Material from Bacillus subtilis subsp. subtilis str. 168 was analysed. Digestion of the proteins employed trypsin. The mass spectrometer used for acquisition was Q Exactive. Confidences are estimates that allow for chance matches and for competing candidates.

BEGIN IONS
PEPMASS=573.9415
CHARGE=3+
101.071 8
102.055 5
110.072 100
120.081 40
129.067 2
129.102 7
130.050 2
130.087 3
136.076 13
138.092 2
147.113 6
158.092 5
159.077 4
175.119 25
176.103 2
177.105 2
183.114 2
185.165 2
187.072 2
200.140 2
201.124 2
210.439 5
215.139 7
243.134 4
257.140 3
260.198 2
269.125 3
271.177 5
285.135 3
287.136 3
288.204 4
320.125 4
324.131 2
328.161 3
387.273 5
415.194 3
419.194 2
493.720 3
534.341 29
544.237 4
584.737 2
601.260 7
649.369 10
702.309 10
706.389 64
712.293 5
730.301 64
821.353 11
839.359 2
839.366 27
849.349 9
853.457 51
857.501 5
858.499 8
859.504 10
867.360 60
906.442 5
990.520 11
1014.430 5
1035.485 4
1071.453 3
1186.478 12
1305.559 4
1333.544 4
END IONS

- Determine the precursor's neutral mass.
  In daltons, 1718.803, from (m/z − 1.00728) × 3.

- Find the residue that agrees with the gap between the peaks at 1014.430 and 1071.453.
  Measured gap 57.023 versus residue mass 57.021: a match to glycine (G).

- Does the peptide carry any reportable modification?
  None to report.

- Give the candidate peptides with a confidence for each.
  EREEGEHFGDFVIR, probability 0.99

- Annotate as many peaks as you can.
  a1 (102.055) | Imm-H (110.072) | Imm-F (120.081) | y1-NH3 (158.092) | internal-EG-CO (159.077) | y1 (175.119) | internal-EG (187.072) | internal-HF-CO (257.140) | b2-NH3 (269.125) | y2-NH3 (271.177) | internal-HF (285.135) | y2 (288.204) | internal-FGD (320.125) | internal-GEH (324.131) | y3 (387.273) | b3 (415.194) | internal-GDFV (419.194) | y4 (534.341) | b4 (544.237) | b10-H2O²⁺ (584.737) | b5 (601.260) | y5 (649.369) | a6 (702.309) | y6 (706.389) | b6-H2O (712.293) | b6 (730.301) | a7 (839.366) | b7-H2O (849.349) | y7 (853.457) | b7 (867.360) | y8 (990.520) | b8 (1014.430) | b9 (1071.453) | b10 (1186.478) | a11 (1305.559) | b11 (1333.544)